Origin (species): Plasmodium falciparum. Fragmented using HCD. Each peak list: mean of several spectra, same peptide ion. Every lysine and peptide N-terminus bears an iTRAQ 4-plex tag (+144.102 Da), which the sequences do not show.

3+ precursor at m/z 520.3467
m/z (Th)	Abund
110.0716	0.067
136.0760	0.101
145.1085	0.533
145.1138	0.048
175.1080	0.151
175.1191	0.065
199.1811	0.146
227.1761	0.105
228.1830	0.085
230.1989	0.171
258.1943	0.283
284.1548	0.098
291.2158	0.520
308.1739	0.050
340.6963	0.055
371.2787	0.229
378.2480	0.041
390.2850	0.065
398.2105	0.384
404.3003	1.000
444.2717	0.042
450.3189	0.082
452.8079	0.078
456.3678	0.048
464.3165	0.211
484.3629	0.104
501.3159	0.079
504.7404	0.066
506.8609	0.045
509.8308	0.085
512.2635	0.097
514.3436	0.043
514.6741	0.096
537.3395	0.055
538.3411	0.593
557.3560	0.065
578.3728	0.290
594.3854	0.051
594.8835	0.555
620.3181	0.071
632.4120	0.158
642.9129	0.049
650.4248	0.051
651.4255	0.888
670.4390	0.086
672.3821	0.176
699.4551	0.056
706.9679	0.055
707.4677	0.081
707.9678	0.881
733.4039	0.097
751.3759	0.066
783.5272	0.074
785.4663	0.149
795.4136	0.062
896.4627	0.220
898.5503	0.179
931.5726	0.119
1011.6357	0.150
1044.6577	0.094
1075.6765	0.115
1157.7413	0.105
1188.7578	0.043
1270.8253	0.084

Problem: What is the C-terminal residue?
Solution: Residue: lysine (K).

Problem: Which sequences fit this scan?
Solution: ILIGNKIDLK (confidence 0.99)

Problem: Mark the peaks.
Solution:
cleaved tag 145.1085
internal LI-CO 199.1811
internal LI 227.1761
a1 230.1989
b1 258.1943
y1 291.2158
b2 371.2787
y2 404.3003
internal GNK 444.2717
y5++ 452.8079
a3 456.3678
b6++ 464.3165
b3 484.3629
y3-H2O 501.3159
y6++ 509.8308
prec-H2O+++ 514.3436
prec-NH3+++ 514.6741
y7++ 538.3411
internal IGNK 557.3560
b8++ 578.3728
y8++ 594.8835
y4 632.4120
y9-NH3++ 642.9129
y9++ 651.4255
y7 1075.6765
y8 1188.7578

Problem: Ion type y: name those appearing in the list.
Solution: y1, y2, y4, y5, y6, y7, y8 and y9.

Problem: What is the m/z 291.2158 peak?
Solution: The peak at m/z 291.2158 is the ion y1, which here means the last residue (K), charge 1+.

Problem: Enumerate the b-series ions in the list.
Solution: b1, b2, b3, b6 and b8.